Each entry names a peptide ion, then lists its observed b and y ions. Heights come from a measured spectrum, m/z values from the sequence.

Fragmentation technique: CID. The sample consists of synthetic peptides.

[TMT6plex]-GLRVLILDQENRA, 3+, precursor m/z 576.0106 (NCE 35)
> 328.226 4 [b4²⁺]
> 360.199 17 [y3]
> 384.768 21 [b5²⁺]
> 441.310 29 [b6²⁺]
> 479.751 25 [y8²⁺]
> 489.242 12 [y4]
> 497.852 33 [b7²⁺]
> 536.293 8 [y9²⁺]
> 555.366 100 [b8²⁺]
> 556.377 54 [b3]
> 617.300 46 [y5]
> 619.395 12 [b9²⁺]
> 655.445 17 [b4]
> 683.916 42 [b10²⁺]
> 732.327 29 [y6]
> 740.938 12 [b11²⁺]
> 768.529 12 [b5]
> 845.411 21 [y7]
> 881.613 8 [b6]
> 958.495 4 [y8]
> 994.697 8 [b7]

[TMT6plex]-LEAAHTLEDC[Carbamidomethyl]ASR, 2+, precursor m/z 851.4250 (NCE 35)
> 333.188 2 [y3]
> 343.254 32 [b1]
> 425.690 1 [y7²⁺]
> 426.742 6 [b6²⁺]
> 472.297 67 [b2]
> 476.214 19 [y8²⁺]
> 483.285 2 [b7²⁺]
> 493.219 100 [y4]
> 543.334 55 [b3]
> 544.743 10 [y9²⁺]
> 547.806 9 [b8²⁺]
> 605.319 10 [b9²⁺]
> 608.246 40 [y5]
> 614.371 79 [b4]
> 615.780 20 [y11²⁺]
> 680.302 5 [y12²⁺]
> 685.335 22 [b10²⁺]
> 720.853 13 [b11²⁺]
> 737.288 19 [y6]
> 751.430 56 [b5]
> 764.369 20 [b12²⁺]
> 852.478 2 [b6]
> 951.420 48 [y8]
> 965.562 12 [b7]
> 1088.479 55 [y9]
> 1094.604 37 [b8]
> 1159.516 42 [y10]
> 1209.631 87 [b9]
> 1230.553 51 [y11]
> 1359.596 27 [y12]
> 1369.662 2 [b10]
> 1527.731 8 [b12]

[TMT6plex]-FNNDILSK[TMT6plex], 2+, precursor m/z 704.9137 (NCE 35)
> 345.242 4 [y4²⁺]
> 376.276 36 [y1]
> 377.239 29 [b1]
> 402.755 1 [y5²⁺]
> 459.777 1 [y6²⁺]
> 463.308 42 [y2]
> 491.282 14 [b2]
> 576.392 35 [y3]
> 605.324 16 [b3]
> 689.476 88 [y4]
> 720.351 100 [b4]
> 804.503 17 [y5]
> 833.435 21 [b5]
> 918.546 9 [y6]
> 946.520 14 [b6]
> 1032.589 16 [y7]
> 1033.552 40 [b7]

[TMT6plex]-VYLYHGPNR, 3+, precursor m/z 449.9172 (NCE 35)
> 175.119 6 [y1]
> 290.651 53 [y5²⁺]
> 329.239 4 [b1]
> 372.183 6 [y6²⁺]
> 386.215 29 [y3]
> 428.725 20 [y7²⁺]
> 443.236 100 [y4]
> 453.258 7 [b5²⁺]
> 481.768 33 [b6²⁺]
> 492.302 13 [b2]
> 510.257 4 [y8²⁺]
> 530.295 2 [b7²⁺]
> 580.295 39 [y5]
> 587.316 11 [b8²⁺]
> 605.386 53 [b3]
> 743.358 5 [y6]
> 768.449 82 [b4]

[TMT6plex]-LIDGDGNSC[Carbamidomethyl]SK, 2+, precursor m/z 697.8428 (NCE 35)
> 234.145 21 [y2]
> 298.129 4 [y5²⁺]
> 384.153 10 [y7²⁺]
> 394.175 2 [y3]
> 412.664 5 [y8²⁺]
> 456.338 9 [b2]
> 470.177 26 [y9²⁺]
> 571.365 68 [b3]
> 595.250 15 [y5]
> 652.272 16 [y6]
> 800.435 1 [b6]
> 824.320 52 [y8]
> 914.478 2 [b7]
> 939.347 98 [y9]
> 1161.541 100 [b9]
> 1248.573 10 [b10]

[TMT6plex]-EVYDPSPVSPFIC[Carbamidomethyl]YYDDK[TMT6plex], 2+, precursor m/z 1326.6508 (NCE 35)
> 376.276 2 [y1]
> 458.281 4 [b2]
> 491.303 6 [y2]
> 606.330 2 [y3]
> 621.345 8 [b3]
> 736.371 100 [b4]
> 769.393 2 [y4]
> 920.456 12 [b6]
> 932.456 5 [y5]
> 1017.509 1 [b7]
> 1092.487 10 [y6]
> 1116.578 12 [b8]
> 1203.609 8 [b9]
> 1205.571 3 [y7]
> 1352.639 2 [y8]
> 1447.731 2 [b11]
> 1449.692 21 [y9]
> 1536.724 19 [y10]
> 1560.815 6 [b12]
> 1732.845 17 [y12]
> 1819.877 1 [y13]
> 1916.930 73 [y14]

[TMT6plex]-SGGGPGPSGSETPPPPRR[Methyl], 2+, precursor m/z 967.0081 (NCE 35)
> 317.202 5 [b1]
> 374.224 5 [b2]
> 431.245 12 [b3]
> 442.288 2 [y3]
> 488.267 20 [b4]
> 539.341 3 [y4]
> 554.299 3 [y10²⁺]
> 585.319 3 [b5]
> 636.394 6 [y5]
> 642.341 28 [b6]
> 646.341 11 [y12²⁺]
> 674.852 8 [y13²⁺]
> 723.378 30 [y14²⁺]
> 733.447 58 [y6]
> 739.394 2 [b7]
> 751.889 11 [y15²⁺]
> 780.400 14 [y16²⁺]
> 808.911 18 [y17²⁺]
> 826.426 18 [b8]
> 834.494 73 [y7]
> 872.944 71 [b17²⁺]
> 883.447 24 [b9]
> 970.479 4 [b10]
> 1050.569 2 [y9]
> 1099.522 100 [b11]
> 1107.591 5 [y10]
> 1194.623 1 [y11]
> 1200.569 96 [b12]
> 1291.675 10 [y12]
> 1297.622 6 [b13]
> 1348.697 1 [y13]
> 1394.675 3 [b14]
> 1445.750 2 [y14]
> 1491.728 2 [b15]
> 1502.771 1 [y15]
> 1616.814 1 [y17]
> 1744.882 47 [b17]

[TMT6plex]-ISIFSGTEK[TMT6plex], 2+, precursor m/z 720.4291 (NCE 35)
> 343.254 32 [b1]
> 375.713 3 [y5²⁺]
> 376.276 47 [y1]
> 430.286 39 [b2]
> 505.318 9 [y2]
> 543.370 36 [b3]
> 606.366 10 [y3]
> 663.387 35 [y4]
> 690.439 37 [b4]
> 750.419 52 [y5]
> 777.471 23 [b5]
> 834.492 9 [b6]
> 897.488 88 [y6]
> 935.540 10 [b7]
> 1010.572 26 [y7]
> 1064.583 29 [b8]
> 1097.604 100 [y8]

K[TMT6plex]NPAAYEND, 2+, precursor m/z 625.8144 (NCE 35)
> 248.088 17 [y2]
> 320.703 5 [b4²⁺]
> 356.221 12 [b5²⁺]
> 377.130 13 [y3]
> 437.753 33 [b6²⁺]
> 472.308 80 [b2]
> 502.274 72 [b7²⁺]
> 540.194 43 [y4]
> 559.296 94 [b8²⁺]
> 569.361 3 [b3]
> 611.231 24 [y5]
> 640.398 37 [b4]
> 682.268 1 [y6]
> 711.435 100 [b5]
> 779.321 55 [y7]
> 874.498 58 [b6]
> 1003.541 45 [b7]